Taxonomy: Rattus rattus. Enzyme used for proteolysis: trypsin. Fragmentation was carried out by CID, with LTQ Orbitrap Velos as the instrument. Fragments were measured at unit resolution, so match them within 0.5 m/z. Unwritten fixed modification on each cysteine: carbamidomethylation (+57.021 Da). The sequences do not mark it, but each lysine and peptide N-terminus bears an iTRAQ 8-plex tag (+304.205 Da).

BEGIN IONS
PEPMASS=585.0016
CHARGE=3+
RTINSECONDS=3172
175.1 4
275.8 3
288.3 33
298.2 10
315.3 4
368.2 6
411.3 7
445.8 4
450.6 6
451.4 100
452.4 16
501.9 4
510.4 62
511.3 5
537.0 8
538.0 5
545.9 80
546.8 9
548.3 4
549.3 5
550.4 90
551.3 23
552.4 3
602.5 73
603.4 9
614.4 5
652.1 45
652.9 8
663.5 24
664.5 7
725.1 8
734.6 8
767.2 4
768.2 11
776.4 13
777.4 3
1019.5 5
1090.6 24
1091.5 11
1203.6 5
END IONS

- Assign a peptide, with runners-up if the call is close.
  #1 DQDLNEALVK (almost certain)

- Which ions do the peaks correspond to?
  y2^2 at 275.8; b5^2 at 445.8; y1 at 451.4; y1 M+1 at 452.4; b6^2 at 510.4; b7-H2O^2 or y7-H2O^2 at 537.0; y7^2 or b7^2 at 545.9; b2 at 548.3; y2 at 550.4; y2 M+1 at 551.3; b8^2 at 602.5; b9^2 at 652.1; y3 at 663.5; y3 M+1 at 664.5; y4 at 734.6; b4 at 776.4; b4 M+1 at 777.4; b6 at 1019.5; b7 at 1090.6; b7 M+1 at 1091.5; b8 at 1203.6